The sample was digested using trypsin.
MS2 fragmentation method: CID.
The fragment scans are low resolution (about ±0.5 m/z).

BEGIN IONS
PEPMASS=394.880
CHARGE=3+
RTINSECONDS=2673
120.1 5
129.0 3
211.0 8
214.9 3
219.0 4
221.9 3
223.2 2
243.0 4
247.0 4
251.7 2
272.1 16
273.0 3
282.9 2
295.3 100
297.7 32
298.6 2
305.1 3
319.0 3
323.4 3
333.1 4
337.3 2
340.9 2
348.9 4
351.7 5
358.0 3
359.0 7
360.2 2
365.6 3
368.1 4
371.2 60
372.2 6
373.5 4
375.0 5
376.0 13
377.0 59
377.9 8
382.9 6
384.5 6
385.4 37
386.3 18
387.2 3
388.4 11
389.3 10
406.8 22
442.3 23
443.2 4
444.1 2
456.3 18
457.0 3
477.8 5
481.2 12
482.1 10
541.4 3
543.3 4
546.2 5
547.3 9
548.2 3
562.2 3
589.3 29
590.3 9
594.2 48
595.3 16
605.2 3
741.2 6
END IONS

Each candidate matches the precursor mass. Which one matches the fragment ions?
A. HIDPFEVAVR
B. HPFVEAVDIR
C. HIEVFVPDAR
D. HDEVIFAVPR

Candidate D.

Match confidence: 95%
Peaks accounted for: 120.1 [immonium F]; 272.1 [y2]; 295.3 [y5++]; 297.7 [b5++]; 351.7 [y6++]; 371.2 [y3]; 372.2 [y3 isotope]; 406.8 [b7++]; 442.3 [y4]; 443.2 [y4 isotope]; 456.3 [b8++]; 481.2 [b4]; 589.3 [y5]; 590.3 [y5 isotope]; 594.2 [b5]; 595.3 [b5 isotope]